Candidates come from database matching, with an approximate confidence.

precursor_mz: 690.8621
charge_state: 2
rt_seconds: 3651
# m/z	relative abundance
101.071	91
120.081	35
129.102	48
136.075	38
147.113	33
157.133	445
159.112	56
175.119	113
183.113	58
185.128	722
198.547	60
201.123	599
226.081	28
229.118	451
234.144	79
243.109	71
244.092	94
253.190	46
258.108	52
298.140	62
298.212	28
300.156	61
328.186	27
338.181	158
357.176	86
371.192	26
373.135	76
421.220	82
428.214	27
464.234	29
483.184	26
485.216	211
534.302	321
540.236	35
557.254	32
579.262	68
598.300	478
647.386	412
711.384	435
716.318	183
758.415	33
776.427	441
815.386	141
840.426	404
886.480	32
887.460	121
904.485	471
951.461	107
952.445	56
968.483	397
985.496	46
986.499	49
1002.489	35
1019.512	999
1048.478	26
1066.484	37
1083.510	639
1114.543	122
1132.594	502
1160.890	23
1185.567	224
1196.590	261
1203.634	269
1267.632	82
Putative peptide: IALDQEILM[Oxidation]YR
Conf.: 99%
Alternative assignments: -
Elemental formula: C61H101N15O19S
Calculated mass: 1379.7119 Da
Intensity explained: 73%
Taxon: Schistosoma mansoni
Measured neutral mass: 1379.710 Da
Annotation: imm(Q) 101.071 | imm(Y) 136.075 | a2 157.133 | y1 175.119 | b2 185.128 | b3 298.212 | int ALD 300.156 | y2 338.181 | int LDQ 357.176 | int QEI 371.192 | int DQE 373.135 | y3-CH4SO 421.220 | int ALDQ 428.214 | y3 485.216 | y4-CH4SO 534.302 | y4 598.300 | y5-CH4SO 647.386 | y5 711.384 | y6-CH4SO 776.427 | y6 840.426 | y7-CH4SO 904.485 | y7-NH3 951.461 | y7 968.483 | y8-CH4SO 1019.512 | y8-NH3 1066.484 | y8 1083.510 | y9-CH4SO 1132.594 | y9 1196.590 | y10-CH4SO 1203.634 | y10 1267.632
Probable co-eluting peptide: DLVESVNQAEGIVHDTESK [z=3] - y1 147.113 | b2 229.118 | y2 234.144 | b3 328.186 | y4 464.234 | y5 579.262 | y6 716.318 | y7 815.386 | y9 985.496 | y11 1185.567

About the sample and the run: Taxonomy: Schistosoma mansoni. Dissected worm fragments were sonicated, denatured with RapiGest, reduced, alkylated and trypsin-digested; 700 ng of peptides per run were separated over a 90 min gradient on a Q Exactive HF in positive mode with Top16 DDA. The peptides come from proteins digested with trypsin. Run on Q Exactive HF.